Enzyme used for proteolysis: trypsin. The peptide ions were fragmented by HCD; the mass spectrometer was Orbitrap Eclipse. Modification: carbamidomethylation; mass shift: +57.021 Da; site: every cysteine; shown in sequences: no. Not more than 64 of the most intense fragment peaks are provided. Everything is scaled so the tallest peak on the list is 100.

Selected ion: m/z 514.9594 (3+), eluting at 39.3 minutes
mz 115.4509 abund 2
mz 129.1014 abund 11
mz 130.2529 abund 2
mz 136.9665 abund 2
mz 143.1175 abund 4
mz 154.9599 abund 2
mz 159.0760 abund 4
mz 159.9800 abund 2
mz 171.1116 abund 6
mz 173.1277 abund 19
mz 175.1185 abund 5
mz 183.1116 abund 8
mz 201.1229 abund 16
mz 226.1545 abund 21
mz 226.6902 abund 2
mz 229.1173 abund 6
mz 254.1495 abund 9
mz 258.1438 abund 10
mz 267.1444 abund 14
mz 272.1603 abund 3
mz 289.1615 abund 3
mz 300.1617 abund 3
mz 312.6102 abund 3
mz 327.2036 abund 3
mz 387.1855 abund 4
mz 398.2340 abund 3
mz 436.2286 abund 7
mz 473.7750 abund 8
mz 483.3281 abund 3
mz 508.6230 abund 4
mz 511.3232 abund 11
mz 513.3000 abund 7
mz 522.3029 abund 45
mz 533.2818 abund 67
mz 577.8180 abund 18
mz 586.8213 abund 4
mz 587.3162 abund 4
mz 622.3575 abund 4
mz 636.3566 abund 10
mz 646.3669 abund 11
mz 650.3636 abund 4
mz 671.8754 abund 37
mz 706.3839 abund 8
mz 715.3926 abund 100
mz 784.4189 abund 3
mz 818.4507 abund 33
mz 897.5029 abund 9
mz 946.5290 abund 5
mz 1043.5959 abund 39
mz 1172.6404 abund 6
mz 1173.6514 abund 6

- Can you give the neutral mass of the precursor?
  The m/z less the proton mass (1.00728), all multiplied by 3, is 1541.856 Da.

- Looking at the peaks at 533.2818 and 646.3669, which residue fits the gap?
  The observed gap, 113.0851, agrees with the residue mass of leucine or isoleucine (L/I), 113.0841.

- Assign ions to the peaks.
  715.3926 is y13^2+; 533.2818 is y4; 522.3029 is y9^2+; 1043.5959 is y9; 671.8754 is y12^2+; 818.4507 is y7; 226.1545 is int. PK; 173.1277 is a2; 577.8180 is y10-18^2+; 201.1229 is b2; 267.1444 is y4^2+; 511.3232 is int. PKTAL; 646.3669 is y5; 636.3566 is y11^2+; 258.1438 is int. SAV; 897.5029 is b9; 254.1495 is b3-18; 473.7750 is y8^2+; 183.1116 is b2-18; 706.3839 is y13-18^2+; 436.2286 is y3; 513.3000 is y9-18^2+; 229.1173 is int. VE; 1173.6514 is y10 M+1; 1172.6404 is y10; 171.1116 is int. AV; 175.1185 is y1; 159.0760 is int. SA; 387.1855 is int. SAVE; 586.8213 is y10^2+; 143.1175 is int. AV-28; 272.1603 is b3; 289.1615 is y2; 327.2036 is int. PKT

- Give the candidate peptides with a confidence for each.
  ISAVEPKTALPFNR - 99%